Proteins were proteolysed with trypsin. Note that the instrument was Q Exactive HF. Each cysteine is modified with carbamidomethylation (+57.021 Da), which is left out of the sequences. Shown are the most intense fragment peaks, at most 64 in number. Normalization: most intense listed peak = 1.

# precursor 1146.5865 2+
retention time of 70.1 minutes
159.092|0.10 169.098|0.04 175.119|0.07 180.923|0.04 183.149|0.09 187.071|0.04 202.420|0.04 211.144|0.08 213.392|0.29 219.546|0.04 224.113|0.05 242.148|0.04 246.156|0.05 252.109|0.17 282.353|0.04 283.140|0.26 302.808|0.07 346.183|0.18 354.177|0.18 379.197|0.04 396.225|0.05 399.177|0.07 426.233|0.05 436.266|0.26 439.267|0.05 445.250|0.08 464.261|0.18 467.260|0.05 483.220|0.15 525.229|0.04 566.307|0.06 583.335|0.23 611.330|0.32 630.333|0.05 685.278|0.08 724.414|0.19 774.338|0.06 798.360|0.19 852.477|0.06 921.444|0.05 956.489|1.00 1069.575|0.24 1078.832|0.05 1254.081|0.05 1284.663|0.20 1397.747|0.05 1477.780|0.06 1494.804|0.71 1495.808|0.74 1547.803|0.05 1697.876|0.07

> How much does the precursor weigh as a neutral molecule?
2291.158 Da = 2 × (m/z − 1.00728).

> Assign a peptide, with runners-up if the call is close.
LPANAESDPLSQLPQTNAVGNR
P(correct): 0.99

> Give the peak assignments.
y1	175.119
y3	346.183
y4	445.250
y6	630.333
y9	956.489
y10	1069.575
y12	1284.663
y13	1397.747
y14	1494.804
b2	211.144
b4	396.225
b5	467.260
b8	798.360
y14-NH3	1477.780
b4-NH3	379.197
a2	183.149
a5	439.267
int(PA)	169.098
int(QL)	242.148
int(PAN)	283.140
int(PANA)	354.177
int(PLSQ)	426.233
int(PANAE)	483.220
y14 13C	1495.808

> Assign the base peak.
The identity of the m/z 956.489 peak is y9: the last 9 residues (PQTNAVGNR), charge 1+.

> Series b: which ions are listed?
b2, b4, b5 and b8.